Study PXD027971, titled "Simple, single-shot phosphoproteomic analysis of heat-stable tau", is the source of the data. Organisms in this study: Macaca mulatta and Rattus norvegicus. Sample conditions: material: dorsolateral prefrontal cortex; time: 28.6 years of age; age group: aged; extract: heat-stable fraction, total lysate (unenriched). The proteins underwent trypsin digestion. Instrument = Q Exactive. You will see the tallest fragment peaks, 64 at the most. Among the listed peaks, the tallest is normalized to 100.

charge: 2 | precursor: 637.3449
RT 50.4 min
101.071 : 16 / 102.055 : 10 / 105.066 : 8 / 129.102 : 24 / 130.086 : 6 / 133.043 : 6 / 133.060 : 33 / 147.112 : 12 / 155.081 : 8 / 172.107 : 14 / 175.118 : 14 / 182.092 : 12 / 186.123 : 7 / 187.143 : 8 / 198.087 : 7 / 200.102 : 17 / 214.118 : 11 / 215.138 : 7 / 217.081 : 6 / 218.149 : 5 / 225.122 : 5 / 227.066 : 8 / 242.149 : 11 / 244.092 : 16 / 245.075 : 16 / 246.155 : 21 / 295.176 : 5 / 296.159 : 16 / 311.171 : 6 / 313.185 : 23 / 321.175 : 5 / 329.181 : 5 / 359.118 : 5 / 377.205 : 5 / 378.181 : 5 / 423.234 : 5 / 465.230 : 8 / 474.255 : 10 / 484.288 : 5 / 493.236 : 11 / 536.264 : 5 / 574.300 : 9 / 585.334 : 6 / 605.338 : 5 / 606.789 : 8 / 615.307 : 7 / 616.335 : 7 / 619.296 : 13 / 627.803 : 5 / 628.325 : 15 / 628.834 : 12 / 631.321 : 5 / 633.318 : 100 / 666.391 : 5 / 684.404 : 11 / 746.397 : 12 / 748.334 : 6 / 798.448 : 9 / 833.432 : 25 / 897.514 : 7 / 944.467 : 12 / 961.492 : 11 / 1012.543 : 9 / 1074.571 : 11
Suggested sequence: QALQSIPAGSSSK - good, 90%
Elemental formula: C53H92N16O20
Precursor error: +6.2 ppm
Share of listed intensity explained: 52%
Bonds covered: 9 of 12
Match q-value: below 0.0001
Protein match: Protein transport protein sec16 (SEC16A, F7DM84)
Location: 60-72
Precursor neutral mass: 1272.675 Da
Fragment matches:
a1 101.07
y1-H2O 129.10
y1-NH3 130.09
y1 147.11
a2 172.11
b2-H2O 182.09
b2 200.10
LQ internal 242.15
b3-H2O 295.18
b3-NH3 296.16
LQS-H2O internal 311.17
b3 313.19
y3 321.18
LQS internal 329.18
b4-H2O 423.23
y5 465.23
y6 536.26
y7-H2O 615.31
precursor-H2O²⁺ 628.33
y7 633.32
y8 746.40
y9 833.43
y10-NH3 944.47
y10 961.49
y11 1074.57